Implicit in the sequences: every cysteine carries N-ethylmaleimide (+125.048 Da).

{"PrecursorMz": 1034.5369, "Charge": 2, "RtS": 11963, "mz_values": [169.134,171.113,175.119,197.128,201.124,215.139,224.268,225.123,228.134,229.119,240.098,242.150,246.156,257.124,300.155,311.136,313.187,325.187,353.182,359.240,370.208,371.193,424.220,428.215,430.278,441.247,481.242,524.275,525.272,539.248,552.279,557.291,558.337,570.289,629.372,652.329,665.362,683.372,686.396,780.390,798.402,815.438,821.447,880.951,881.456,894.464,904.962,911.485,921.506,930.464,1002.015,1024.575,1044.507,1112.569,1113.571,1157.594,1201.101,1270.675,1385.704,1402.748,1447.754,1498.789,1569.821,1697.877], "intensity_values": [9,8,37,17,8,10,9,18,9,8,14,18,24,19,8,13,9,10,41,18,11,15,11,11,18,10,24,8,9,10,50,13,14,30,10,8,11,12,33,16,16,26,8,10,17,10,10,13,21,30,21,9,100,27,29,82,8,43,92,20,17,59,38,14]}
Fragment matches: y1 at 175.12; y2 at 246.16; y3 at 359.24; y4 at 430.28; y5 at 558.34; y6 at 629.37; y7 at 686.40; y8 at 815.44; y9 at 930.46; y10 at 1044.51; y11 at 1157.59; y12 at 1270.68; y13 at 1385.70; y14 at 1498.79; y15 at 1569.82; y16 at 1697.88; b3 at 371.19; b5 at 570.29; b6 at 683.37; b7 at 798.40; b8 at 911.49; b9 at 1024.58; y17-17^2 at 904.96; b2-18 at 225.12; b3-18 at 353.18; b4-18 at 481.24; b5-18 at 552.28; b6-18 at 665.36; b7-18 at 780.39; b8-17 at 894.46; a2 at 215.14; internal-LD-28 at 201.12; internal-LN at 228.13; internal-LD at 229.12; internal-LQ at 242.15; internal-QQ at 257.12; internal-ALD at 300.16; internal-QAL at 313.19; internal-LQQ at 370.21; internal-QALD at 428.22; internal-LQQA at 441.25
Best hit: ELQQALDLLNDEGAQALAR - confident, 99%
Mods: none | Molecular formula: C87H146N26O32 | Explained intensity: 77% | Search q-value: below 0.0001 | Residues whose order the peaks leave open: E1-Q3

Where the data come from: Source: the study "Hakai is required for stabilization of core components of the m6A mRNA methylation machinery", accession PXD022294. The sample was obtained from Drosophila melanogaster. Sample conditions: strain: S2R+; material: cells; genotype: control knockdown (lacZ dsRNA). The proteins were cleaved with trypsin. Setup: Q Exactive Plus, HCD.